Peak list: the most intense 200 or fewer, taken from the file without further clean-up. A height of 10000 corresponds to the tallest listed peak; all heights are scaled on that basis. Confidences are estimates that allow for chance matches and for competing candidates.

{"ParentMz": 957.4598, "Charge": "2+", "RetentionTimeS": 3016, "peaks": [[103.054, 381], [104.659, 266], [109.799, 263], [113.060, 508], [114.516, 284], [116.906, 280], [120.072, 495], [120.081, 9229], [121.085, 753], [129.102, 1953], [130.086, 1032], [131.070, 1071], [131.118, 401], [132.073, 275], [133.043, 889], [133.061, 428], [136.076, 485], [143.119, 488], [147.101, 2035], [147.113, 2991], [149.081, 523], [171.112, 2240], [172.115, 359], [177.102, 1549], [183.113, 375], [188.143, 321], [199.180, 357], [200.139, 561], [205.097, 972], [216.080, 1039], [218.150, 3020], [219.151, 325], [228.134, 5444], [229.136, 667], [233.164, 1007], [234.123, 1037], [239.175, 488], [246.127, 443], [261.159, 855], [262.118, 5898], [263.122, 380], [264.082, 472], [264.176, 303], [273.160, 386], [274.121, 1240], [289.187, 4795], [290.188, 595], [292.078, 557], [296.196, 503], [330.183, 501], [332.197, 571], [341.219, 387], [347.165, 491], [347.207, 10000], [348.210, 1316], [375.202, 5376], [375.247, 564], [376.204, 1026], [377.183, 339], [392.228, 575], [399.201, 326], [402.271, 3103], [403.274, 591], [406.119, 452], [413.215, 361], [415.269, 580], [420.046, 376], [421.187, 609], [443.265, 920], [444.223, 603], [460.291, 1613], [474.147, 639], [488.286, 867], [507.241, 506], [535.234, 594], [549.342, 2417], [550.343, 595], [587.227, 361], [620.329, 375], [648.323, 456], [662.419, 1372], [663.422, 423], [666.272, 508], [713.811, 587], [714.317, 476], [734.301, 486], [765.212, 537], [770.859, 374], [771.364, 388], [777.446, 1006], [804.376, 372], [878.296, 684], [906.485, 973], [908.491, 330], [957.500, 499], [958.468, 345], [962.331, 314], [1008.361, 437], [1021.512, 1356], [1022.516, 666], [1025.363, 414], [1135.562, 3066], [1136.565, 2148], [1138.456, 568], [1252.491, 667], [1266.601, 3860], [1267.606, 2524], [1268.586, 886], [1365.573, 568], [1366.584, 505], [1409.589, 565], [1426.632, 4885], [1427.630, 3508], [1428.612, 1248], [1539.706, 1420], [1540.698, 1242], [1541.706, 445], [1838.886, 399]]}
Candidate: IGGFLC[+57.0215]MNDEDLFLAAK [high]
Modified residues: carbamidomethylation on C6
Chemical formula: C85H132N20O26S2
Precursor error: -0.7 ppm
Bonds covered: 15 of 16
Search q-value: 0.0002
Cleavage: one end was not made by the enzyme
Residues the ladder does not order: I1-G2
Assignments: y1 = 147.113, y2 = 218.150, y3 = 289.187, y4 = 402.271, y5 = 549.342, y6 = 662.419, y7 = 777.446, y8 = 906.485, y9 = 1021.512, y10 = 1135.562, y11 = 1266.601, y12 = 1426.632, y12^2 = 713.811, y13 = 1539.706, b2 = 171.112, b3 = 228.134, b4 = 375.202, b5 = 488.286, b6 = 648.323, b11 = 1252.491, b12 = 1365.573, y1-18 = 129.102, y1-17 = 130.086, a2 = 143.119, a3 = 200.139, a4 = 347.207, a5 = 460.291, GF-28 internal = 177.102, GF internal = 205.097, FL-28 internal = 233.164, LC[+57.0215]-28 internal = 246.127, FL internal = 261.159, GGF internal = 262.118, C[+57.0215]M-28 internal = 264.082, LC[+57.0215] internal = 274.121, C[+57.0215]M internal = 292.078, FLA internal = 332.197, C[+57.0215]MN internal = 406.119, FLC[+57.0215] internal = 421.187, NDED internal = 474.147, immonium F = 120.081, immonium C(cam) = 133.043, immonium F 13C = 121.085, b2 13C = 172.115, y2 13C = 219.151, b3 13C = 229.136, GGF internal 13C = 263.122, y3 13C = 290.188, a4 13C = 348.210, b4 13C = 376.204, y4 13C = 403.274, y5 13C = 550.343, y6 13C = 663.422, y12^2 13C = 714.317, y9 13C = 1022.516, y10 13C = 1136.565, y11 13C = 1267.606, b12 13C = 1366.584, y12 13C = 1427.630, y13 13C = 1540.698, y13 13C2 = 1541.706

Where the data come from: Digestion: trypsin. Mass spectrometer Q Exactive HF, fragmentation HCD.